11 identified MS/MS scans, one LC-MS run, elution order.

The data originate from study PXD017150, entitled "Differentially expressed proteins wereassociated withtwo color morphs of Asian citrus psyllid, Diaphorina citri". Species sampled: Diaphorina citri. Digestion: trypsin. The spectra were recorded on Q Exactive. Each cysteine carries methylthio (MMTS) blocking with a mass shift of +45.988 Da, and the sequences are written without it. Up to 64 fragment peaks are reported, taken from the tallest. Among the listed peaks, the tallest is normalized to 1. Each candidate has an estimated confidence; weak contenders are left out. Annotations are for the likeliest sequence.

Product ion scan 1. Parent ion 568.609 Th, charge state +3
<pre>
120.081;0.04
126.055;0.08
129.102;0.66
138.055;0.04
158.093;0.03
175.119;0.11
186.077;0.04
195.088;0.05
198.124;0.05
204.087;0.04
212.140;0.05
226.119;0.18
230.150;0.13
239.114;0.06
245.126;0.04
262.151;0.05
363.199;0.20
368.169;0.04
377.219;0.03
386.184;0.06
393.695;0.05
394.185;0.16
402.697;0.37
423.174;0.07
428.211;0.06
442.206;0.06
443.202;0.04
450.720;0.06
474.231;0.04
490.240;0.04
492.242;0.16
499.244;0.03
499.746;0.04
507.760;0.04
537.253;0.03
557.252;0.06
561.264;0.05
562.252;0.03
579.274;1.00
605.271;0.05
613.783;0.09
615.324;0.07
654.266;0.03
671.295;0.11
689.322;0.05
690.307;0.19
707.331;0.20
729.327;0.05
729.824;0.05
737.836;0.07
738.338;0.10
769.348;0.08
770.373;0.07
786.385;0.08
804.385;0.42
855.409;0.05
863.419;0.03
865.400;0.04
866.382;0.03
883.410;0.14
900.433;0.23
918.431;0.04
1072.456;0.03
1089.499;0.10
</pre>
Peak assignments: 120.081: F immonium; 158.093: y1-NH3; 175.119: y1; 195.088: internal HG; 198.124: internal PQ-CO; 212.140: b2-H2O; 226.119: internal PQ; 230.150: b2; 239.114: internal TH; 245.126: y2-NH3; 262.151: y2; 363.199: y3; 368.169: internal FTH-H2O; 377.219: b3; 386.184: internal FTH; 393.695: b7^2; 394.185: y7-NH3^2; 402.697: y7^2; 423.174: internal HGNN; 442.206: b8-NH3^2; 443.202: y12^3; 450.720: b8^2; 474.231: y4-H2O; 490.240: b9-H2O^2; 492.242: y4; 499.244: b9^2; 499.746: b9^2 iso1; 561.264: y5-H2O; 562.252: y5-NH3; 579.274: y5; 605.271: y11-NH3^2; 613.783: y11^2; 615.324: b5; 689.322: y6-H2O; 690.307: y6-NH3; 707.331: y6; 729.327: y13-NH3^2; 729.824: y13-NH3^2 iso1; 737.836: y13^2; 738.338: y13^2 iso1; 786.385: b7; 804.385: y7; 883.410: b8-NH3; 900.433: b8; 918.431: y8; 1089.499: y10
Assignment: TKFTHGNNPQSETSR
Reliability: 98%

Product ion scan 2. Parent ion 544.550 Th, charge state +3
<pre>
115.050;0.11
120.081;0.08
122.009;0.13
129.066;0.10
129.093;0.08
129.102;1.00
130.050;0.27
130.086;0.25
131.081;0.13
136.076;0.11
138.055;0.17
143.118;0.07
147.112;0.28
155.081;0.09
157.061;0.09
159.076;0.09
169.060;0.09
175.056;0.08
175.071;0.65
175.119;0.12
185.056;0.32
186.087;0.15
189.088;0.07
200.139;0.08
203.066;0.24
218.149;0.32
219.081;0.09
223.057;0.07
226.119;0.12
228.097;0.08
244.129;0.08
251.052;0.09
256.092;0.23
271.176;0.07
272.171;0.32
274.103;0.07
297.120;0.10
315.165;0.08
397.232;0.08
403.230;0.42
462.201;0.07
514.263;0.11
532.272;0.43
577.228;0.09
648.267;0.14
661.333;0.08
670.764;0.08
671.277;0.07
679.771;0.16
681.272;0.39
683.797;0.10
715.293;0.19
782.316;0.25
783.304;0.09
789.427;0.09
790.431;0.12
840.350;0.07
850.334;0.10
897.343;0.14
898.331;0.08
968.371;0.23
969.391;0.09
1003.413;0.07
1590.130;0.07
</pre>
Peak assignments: 129.102: y1-H2O; 130.086: y1-NH3; 131.081: internal SA-CO; 147.112: y1; 159.076: internal SA; 175.071: a2; 185.056: b2-H2O; 186.087: internal GQ; 200.139: y2-H2O; 203.066: b2; 218.149: y2; 219.081: internal AM[Oxidation]; 223.057: internal TC-CO; 244.129: internal DK; 251.052: internal TC; 256.092: b3-H2O; 274.103: b3; 315.165: internal DKA; 403.230: y4; 462.201: internal AM[Oxidation]DK; 514.263: y5-H2O; 532.272: y5; 670.764: y12-H2O^2; 679.771: y12^2; 681.272: y6; 715.293: y13^2; 782.316: y7; 897.343: y8; 968.371: y9
Assignment: DSAM[Oxidation]DKADTCEGQAK
Reliability: 99%

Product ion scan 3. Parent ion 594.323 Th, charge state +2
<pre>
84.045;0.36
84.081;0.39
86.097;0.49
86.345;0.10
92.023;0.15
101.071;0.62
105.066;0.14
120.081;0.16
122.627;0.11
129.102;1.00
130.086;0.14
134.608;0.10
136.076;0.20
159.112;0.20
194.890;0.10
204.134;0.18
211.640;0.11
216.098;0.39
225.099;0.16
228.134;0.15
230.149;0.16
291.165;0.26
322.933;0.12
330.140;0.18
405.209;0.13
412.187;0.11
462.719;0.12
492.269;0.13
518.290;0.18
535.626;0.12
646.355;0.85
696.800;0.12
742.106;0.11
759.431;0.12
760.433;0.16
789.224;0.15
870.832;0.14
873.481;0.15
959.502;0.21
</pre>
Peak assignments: 84.045: Q-NH3 immonium; 84.081: K-NH3 immonium; 86.097: L/I immonium; 101.071: Q immonium; 129.102: y1-H2O; 130.086: y1-NH3; 159.112: a2; 204.134: y2; 291.165: y3; 330.140: internal SQN; 405.209: y4; 412.187: b4-NH3; 492.269: y10-H2O^2; 518.290: y5; 646.355: y7; 759.431: y8; 873.481: y9
Assignment: VSQNLGALNSGK
Reliability: 99%

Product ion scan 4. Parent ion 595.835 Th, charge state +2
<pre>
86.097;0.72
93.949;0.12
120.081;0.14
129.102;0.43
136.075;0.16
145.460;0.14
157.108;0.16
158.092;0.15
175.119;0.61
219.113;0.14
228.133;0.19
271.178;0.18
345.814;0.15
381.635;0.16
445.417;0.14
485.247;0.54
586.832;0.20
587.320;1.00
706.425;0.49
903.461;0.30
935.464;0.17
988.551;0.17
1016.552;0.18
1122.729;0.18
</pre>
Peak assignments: 86.097: L/I immonium; 136.075: Y immonium; 157.108: y1-H2O; 158.092: y1-NH3; 175.119: y1; 271.178: y2-NH3; 485.247: b4; 586.832: p-H2O^2; 587.320: p-NH3^2; 706.425: y6; 903.461: b8; 988.551: a9; 1016.552: b9
Assignment: RVNDYALAIR
Reliability: 90%

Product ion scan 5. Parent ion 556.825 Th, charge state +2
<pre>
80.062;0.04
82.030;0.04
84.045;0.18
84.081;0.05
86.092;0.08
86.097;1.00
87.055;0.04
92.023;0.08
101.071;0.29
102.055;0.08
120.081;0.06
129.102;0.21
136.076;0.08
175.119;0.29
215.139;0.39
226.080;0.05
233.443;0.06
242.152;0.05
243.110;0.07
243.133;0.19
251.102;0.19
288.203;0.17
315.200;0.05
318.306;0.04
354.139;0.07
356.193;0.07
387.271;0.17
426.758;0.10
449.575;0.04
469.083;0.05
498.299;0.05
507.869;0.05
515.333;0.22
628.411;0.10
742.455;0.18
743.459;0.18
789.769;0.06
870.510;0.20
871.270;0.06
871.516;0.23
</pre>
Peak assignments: 84.045: E-H2O immonium; 86.097: L/I immonium; 87.055: N immonium; 101.071: Q immonium; 102.055: E immonium; 175.119: y1; 215.139: a2; 242.152: internal LQ; 243.110: internal QN; 243.133: b2; 288.203: y2; 356.193: internal QNL; 387.271: y3; 498.299: y4-NH3; 515.333: y4; 628.411: y5; 742.455: y6; 870.510: y7
Assignment: LEQNLQVIR
Reliability: 99%

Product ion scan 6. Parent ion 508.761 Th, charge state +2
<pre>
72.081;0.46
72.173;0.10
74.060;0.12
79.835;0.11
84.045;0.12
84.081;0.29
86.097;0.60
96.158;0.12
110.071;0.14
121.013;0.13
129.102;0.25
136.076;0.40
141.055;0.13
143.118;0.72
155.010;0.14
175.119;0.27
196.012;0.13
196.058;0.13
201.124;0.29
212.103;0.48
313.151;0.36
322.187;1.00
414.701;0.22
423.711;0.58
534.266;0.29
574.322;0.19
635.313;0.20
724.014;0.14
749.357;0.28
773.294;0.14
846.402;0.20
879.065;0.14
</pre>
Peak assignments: 74.060: T immonium; 86.097: L/I immonium; 143.118: a2; 175.119: y1; 212.103: internal PN; 313.151: internal PNT; 322.187: y2; 414.701: y7-H2O^2; 423.711: y7^2; 534.266: y4; 635.313: y5; 749.357: y6; 846.402: y7
Assignment: GIPNTPDFR
Reliability: 99%

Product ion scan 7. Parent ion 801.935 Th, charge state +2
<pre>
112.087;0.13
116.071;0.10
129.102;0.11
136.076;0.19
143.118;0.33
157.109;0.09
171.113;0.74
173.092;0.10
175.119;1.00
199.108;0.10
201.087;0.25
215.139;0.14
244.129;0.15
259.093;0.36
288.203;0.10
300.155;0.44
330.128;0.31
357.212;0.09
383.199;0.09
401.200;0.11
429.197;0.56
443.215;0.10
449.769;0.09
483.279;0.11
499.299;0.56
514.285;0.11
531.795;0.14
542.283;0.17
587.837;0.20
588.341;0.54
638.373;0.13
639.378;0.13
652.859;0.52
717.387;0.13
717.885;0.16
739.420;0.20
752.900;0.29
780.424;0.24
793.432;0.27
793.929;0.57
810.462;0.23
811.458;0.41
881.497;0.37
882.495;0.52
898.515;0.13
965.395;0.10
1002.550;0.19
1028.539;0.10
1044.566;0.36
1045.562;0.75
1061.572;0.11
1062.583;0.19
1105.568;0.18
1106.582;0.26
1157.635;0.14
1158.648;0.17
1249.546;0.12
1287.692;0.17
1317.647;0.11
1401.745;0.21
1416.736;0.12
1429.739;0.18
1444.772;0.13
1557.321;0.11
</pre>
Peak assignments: 112.087: R-NH3 immonium; 136.076: Y immonium; 143.118: a2; 157.109: y1-H2O; 171.113: b2; 173.092: internal AT; 175.119: y1; 201.087: internal AE; 244.129: internal AAT; 259.093: internal EE; 288.203: y2; 300.155: b3; 330.128: internal AEE; 401.200: a4; 429.197: b4; 443.215: internal AEEI; 449.769: y8^2; 499.299: y4; 514.285: a5; 542.283: b5; 587.837: y10^2; 638.373: y5-NH3; 739.420: y6-NH3; 810.462: y7-NH3; 881.497: y8-NH3; 898.515: y8; 1044.566: y9-NH3; 1157.635: y10-NH3; 1158.648: y10-NH3 iso1
Assignment: VAEEIYAATRPNLR
Reliability: 99%

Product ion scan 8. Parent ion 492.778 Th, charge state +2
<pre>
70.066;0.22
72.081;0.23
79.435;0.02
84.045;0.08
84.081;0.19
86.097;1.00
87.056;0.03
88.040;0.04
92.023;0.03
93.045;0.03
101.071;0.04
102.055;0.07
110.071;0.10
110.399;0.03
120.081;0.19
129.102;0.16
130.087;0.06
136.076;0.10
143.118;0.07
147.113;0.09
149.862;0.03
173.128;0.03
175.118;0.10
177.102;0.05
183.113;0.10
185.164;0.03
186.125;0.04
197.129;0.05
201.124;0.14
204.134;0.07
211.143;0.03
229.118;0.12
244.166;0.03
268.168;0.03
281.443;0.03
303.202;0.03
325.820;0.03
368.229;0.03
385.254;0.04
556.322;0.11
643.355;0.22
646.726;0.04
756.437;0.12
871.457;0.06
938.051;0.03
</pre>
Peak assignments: 70.066: P immonium; 86.097: L/I immonium; 87.056: N immonium; 88.040: D immonium; 175.118: y1; 201.124: a2; 211.143: internal PL; 229.118: b2; 368.229: y3-NH3; 385.254: y3; 556.322: y5; 643.355: y6; 756.437: y7; 871.457: y8
Assignment: LDLSGNPLR
Reliability: 99%

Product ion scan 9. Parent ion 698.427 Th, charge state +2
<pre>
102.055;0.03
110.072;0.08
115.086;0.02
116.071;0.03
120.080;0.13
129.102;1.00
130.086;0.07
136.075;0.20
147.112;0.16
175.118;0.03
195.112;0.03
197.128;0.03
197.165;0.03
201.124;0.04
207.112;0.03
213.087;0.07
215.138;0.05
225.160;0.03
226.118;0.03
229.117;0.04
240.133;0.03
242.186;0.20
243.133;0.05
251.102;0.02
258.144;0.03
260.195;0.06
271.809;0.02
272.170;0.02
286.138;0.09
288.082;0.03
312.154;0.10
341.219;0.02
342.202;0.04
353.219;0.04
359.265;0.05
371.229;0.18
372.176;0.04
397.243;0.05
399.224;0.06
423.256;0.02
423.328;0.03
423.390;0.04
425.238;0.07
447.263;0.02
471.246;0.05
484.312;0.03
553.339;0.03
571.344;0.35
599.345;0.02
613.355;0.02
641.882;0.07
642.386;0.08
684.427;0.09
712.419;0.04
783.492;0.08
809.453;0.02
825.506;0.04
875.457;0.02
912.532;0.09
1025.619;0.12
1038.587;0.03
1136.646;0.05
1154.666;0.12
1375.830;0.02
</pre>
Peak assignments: 102.055: E immonium; 129.102: y1-H2O; 130.086: y1-NH3; 147.112: y1; 225.160: b2-NH3; 242.186: b2; 260.195: y2; 312.154: internal PDV; 342.202: internal LEV; 353.219: b3-H2O; 359.265: y3; 371.229: b3; 372.176: internal ELE; 425.238: internal VIPD; 471.246: internal ELEV; 484.312: b4; 553.339: y5-H2O; 571.344: y5; 613.355: b5; 641.882: y11^2; 642.386: y11^2 iso1; 684.427: y6; 712.419: b6; 783.492: y7; 825.506: b7; 912.532: y8; 1025.619: y9; 1136.646: b10; 1154.666: y10
Assignment: LKELEVIPDVIK
Reliability: 99%

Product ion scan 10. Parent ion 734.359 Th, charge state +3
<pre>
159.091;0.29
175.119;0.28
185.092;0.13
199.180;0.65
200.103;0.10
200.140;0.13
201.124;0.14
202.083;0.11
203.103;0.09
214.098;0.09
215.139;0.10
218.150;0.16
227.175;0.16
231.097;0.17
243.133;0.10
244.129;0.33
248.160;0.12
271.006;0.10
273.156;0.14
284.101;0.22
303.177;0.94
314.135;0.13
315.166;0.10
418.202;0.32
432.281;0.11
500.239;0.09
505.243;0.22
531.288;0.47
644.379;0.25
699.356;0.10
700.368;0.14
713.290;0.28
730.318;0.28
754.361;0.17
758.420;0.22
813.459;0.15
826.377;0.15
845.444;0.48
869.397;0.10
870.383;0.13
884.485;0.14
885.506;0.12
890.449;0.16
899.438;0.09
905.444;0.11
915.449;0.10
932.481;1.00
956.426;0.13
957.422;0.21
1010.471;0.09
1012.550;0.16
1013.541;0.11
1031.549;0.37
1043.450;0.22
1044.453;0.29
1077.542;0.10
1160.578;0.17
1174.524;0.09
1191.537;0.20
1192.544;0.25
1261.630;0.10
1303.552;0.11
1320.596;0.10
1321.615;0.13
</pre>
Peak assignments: 200.140: b2; 248.160: y2; 754.361: y6; 869.397: y7; 956.426: y8; 1043.450: y9
Assignment: AKLEQELAQFSSDYDEVTK
Reliability: 90%

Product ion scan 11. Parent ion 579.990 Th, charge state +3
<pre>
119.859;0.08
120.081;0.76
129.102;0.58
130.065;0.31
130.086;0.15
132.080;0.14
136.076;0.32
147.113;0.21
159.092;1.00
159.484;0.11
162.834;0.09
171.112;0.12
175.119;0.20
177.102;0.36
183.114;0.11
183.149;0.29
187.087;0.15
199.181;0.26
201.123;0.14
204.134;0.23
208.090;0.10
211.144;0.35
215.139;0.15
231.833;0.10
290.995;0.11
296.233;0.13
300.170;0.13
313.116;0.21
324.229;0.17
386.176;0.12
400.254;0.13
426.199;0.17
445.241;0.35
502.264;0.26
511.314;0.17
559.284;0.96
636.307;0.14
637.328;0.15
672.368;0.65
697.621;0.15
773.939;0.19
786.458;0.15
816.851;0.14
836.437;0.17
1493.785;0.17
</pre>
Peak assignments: 129.102: y1-H2O; 130.086: y1-NH3; 147.113: y1; 159.092: W immonium; 204.134: y2; 313.116: b3-H2O; 324.229: internal LPI; 426.199: b4-H2O; 445.241: y5; 502.264: y6; 559.284: y7; 672.368: y8
Assignment: ESNLPIIWLLGGPGSGK
Reliability: 90%